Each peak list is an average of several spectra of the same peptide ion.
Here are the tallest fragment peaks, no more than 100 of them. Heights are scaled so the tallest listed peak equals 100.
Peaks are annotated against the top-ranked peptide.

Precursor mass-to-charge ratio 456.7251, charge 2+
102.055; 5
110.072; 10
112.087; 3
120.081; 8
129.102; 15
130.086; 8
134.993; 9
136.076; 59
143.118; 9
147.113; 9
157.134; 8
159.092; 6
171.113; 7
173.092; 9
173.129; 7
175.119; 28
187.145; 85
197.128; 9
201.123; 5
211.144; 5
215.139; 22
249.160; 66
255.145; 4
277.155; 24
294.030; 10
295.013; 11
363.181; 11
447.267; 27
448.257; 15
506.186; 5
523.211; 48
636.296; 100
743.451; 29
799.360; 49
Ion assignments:
| m/z | ion |
|---|---|
| 636.296 | y5 |
| 249.160 | a2 |
| 136.076 | immonium Y |
| 799.360 | y6 |
| 523.211 | y4 |
| 175.119 | y1 |
| 277.155 | b2 |
| 363.181 | y3 |
| 506.186 | y4-NH3 |
| 112.087 | immonium R-NH3 |
Peptide candidates:
1. IYIC(cam)GMR (almost certain, 99%)
Elemental formula: C39H65N11O10S2
Backbone bonds with an ion: 5 of 6
Order not shown by the fragments: G5-M6

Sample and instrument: In terms of species, the sample is from Escherichia coli. The spectra were recorded with HCD fragmentation.